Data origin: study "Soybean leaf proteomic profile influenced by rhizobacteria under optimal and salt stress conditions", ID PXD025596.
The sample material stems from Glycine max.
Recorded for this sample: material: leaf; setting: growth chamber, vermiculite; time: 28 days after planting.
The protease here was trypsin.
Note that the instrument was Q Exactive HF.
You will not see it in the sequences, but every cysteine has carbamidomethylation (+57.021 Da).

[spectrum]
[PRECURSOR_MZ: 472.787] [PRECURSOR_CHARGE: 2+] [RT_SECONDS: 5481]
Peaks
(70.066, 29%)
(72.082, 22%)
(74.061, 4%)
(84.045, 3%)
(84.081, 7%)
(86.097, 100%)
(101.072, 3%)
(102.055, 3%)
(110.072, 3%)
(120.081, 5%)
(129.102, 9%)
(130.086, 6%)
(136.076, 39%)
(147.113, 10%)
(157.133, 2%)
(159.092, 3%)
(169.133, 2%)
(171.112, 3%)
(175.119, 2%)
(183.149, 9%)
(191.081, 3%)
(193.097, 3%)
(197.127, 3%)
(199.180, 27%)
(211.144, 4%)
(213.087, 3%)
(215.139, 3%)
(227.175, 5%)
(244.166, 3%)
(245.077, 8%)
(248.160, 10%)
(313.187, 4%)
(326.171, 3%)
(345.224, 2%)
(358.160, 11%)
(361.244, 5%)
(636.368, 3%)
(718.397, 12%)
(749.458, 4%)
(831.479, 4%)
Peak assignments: y1 at 147.11; y2 at 248.16; y3 at 361.24; y6 at 718.40; y7 at 831.48; b2 at 227.18; y1-H2O at 129.10; y1-NH3 at 130.09; a2 at 199.18; internal LT-H2O at 197.13; internal LT at 215.14; internal DE at 245.08; internal LDE at 358.16; T immonium at 74.06; E-H2O immonium at 84.05; K-NH3 immonium at 84.08; L/I immonium at 86.10; E immonium at 102.06
First choice: LLDELLTK
Confidence: 0.99
Alternatives: none close
Mods: none; Chemical formula: C43H77N9O14; Theoretical neutral mass: 943.5590 Da; Share of listed intensity explained: 60%; Bonds covered: 5 of 7; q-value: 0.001; Measured neutral mass: 943.559 Da